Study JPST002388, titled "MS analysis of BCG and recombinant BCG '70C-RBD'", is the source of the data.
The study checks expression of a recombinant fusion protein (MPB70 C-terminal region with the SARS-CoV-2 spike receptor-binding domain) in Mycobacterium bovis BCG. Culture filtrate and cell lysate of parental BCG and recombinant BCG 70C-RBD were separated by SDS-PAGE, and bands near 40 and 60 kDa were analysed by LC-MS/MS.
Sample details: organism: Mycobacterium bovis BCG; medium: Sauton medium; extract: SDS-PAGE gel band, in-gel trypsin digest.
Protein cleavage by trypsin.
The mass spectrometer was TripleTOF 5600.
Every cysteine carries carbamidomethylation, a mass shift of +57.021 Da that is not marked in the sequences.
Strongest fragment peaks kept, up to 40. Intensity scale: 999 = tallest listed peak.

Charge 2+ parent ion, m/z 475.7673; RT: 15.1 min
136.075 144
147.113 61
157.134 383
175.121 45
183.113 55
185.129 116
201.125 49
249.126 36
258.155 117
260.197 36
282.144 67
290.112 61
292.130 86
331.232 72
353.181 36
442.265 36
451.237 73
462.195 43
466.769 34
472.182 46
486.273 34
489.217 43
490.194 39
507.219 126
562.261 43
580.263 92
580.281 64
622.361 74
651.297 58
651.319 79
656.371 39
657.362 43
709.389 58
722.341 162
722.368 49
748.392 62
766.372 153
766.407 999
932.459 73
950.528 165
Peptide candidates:
1. AIGSYQAIK (confidence 99%)
Matched intensity: 57%
Order not shown by the fragments: A1-I2, Y5-Q6
Assigned peaks:
y1 147.11
y2 260.20
y3 331.23
y5 622.36
y6 709.39
y7 766.41
b2 185.13
y4-NH3 442.27
y7-H2O 748.39
a2 157.13
precursor-H2O++ 466.77
precursor 950.53
int. YQ 292.13
immonium Y 136.08